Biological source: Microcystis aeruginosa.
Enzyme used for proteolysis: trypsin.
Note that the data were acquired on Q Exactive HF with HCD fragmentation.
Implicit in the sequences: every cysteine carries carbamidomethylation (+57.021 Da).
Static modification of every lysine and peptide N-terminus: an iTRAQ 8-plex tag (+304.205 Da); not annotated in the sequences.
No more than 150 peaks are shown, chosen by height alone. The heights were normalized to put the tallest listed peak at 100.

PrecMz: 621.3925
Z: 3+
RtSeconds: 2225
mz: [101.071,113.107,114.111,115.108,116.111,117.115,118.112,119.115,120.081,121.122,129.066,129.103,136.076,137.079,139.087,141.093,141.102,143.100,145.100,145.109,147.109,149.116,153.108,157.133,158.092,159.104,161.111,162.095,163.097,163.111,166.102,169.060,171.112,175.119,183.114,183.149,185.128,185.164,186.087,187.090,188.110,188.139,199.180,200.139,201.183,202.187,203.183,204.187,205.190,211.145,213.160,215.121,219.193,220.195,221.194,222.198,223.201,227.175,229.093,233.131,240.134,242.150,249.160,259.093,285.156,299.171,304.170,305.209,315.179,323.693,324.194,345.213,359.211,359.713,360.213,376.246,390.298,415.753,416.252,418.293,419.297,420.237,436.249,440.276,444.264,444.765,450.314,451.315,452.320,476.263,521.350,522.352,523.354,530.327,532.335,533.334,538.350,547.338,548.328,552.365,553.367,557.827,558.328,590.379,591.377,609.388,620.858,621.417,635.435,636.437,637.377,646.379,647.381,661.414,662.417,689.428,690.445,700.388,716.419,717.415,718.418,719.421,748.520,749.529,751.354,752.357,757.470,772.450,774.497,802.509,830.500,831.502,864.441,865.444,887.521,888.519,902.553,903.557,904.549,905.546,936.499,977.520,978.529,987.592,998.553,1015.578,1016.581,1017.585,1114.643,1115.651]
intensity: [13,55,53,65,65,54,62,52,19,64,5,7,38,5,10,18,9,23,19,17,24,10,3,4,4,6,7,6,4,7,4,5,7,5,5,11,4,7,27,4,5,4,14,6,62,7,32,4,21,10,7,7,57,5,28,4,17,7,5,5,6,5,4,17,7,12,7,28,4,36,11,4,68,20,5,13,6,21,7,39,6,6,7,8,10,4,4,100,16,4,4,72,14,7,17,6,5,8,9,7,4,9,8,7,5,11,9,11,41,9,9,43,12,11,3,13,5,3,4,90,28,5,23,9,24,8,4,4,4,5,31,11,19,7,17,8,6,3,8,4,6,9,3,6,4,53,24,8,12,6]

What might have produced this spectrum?
1) INNALGQVLLAK - confident

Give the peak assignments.
101.071 immonium Q, 113.107 reporter ion, 114.111 reporter ion, 115.108 reporter ion, 116.111 reporter ion, 117.115 reporter ion, 118.112 reporter ion, 119.115 reporter ion, 121.122 reporter ion, 242.150 internal ALG, 285.156 internal GQV, 299.171 internal NAL, 305.209 cleaved tag, 390.298 a1, 418.293 b1, 419.297 b1 isotope, 451.315 y1, 452.320 y1 isotope, 522.352 y2, 523.354 y2 isotope, 532.335 b2, 533.334 b2 isotope, 635.435 y3, 636.437 y3 isotope, 646.379 b3, 647.381 b3 isotope, 700.388 b4-NH3, 717.415 b4, 718.418 b4 isotope, 719.421 b4 2nd isotope, 748.520 y4, 749.529 y4 isotope, 802.509 a5, 830.500 b5, 831.502 b5 isotope, 887.521 b6, 888.519 b6 isotope, 998.553 b7-NH3, 1015.578 b7, 1016.581 b7 isotope, 1017.585 b7 2nd isotope, 1114.643 b8, 1115.651 b8 isotope

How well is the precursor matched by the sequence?
The error is -2.9 ppm relative to the theoretical m/z of 621.3943.